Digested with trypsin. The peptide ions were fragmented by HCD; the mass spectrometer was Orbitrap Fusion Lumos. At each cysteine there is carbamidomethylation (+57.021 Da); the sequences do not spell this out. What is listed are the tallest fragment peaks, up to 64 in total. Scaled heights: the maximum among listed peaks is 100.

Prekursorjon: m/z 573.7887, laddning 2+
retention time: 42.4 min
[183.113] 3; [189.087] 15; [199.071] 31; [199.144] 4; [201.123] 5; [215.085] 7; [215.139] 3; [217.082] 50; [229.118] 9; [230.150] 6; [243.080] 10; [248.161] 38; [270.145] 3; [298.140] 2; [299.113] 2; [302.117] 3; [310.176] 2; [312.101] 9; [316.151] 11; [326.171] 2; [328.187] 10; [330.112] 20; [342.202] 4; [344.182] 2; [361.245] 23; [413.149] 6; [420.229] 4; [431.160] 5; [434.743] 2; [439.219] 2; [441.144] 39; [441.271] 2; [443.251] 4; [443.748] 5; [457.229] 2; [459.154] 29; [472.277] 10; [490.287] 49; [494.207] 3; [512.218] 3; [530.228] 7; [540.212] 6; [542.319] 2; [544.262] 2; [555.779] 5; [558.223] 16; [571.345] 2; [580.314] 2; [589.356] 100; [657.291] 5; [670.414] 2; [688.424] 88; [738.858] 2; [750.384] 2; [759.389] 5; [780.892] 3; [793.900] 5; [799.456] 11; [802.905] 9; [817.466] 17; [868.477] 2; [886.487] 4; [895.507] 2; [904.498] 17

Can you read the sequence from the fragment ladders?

The precursor sits at m/z 573.7887 with charge 2+, so the neutral mass is 1145.563 Da.

The y-ion series, read from the C-terminus, with a start of 19.018 (water plus a proton):
y2 248.161: +229.143 = a mass that would fit K + T
y3 361.245: +113.084 = L/I
y4 490.287: +129.042 = E
y5 589.356: +99.069 = V
y6 688.424: +99.068 = V
y7 817.466: +129.042 = E
y8 904.498: +87.032 = S
Last y -> MH+ (whole peptide): 242.07 = an unread stretch

b series | from N-terminus | start H+ (1.007):
b 243.080: +242.073 = an unread stretch
b 330.112: +87.032 = S
b 459.154: +129.042 = E
b 558.223: +99.069 = V
b 657.291: +99.068 = V

Sequence with mass gaps: <gap 242.073>SEVVEL<gap 229.143>. Read L as L or I.

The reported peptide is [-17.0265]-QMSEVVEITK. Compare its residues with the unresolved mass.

242.073: [-17.0265]-QM, 242.073 by calculation
229.143: TK, 229.143 by calculation
Calculated mass 1145.564 Da; observed 1145.563 Da.

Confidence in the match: confident
Fragment annotation: internal-SE-CO 189.087; internal-SE-H2O 199.071; internal-VV 199.144; internal-EV-CO 201.123; a2 215.085; internal-IT 215.139; internal-SE 217.082; internal-EV 229.118; y2-H2O 230.150; b2 243.080; y2 248.161; internal-SEV-H2O 298.140; a3 302.117; internal-EVV-H2O 310.176; b3-H2O 312.101; internal-SEV 316.151; internal-EIT-H2O 326.171; internal-EVV 328.187; b3 330.112; internal-VEI 342.202; internal-EIT 344.182; y3 361.245; a4 431.160; b4-H2O 441.144; internal-VVEI 441.271; internal-VEIT 443.251; y8-H2O^2 443.748; internal-EVVE 457.229; b4 459.154; y4-H2O 472.277; y4 490.287; a5 530.228; b5-H2O 540.212; b5 558.223; y5-H2O 571.345; y5 589.356; b6 657.291; y6-H2O 670.414; y6 688.424; y7-H2O 799.456; y7 817.466; y8-H2O 886.487; y8 904.498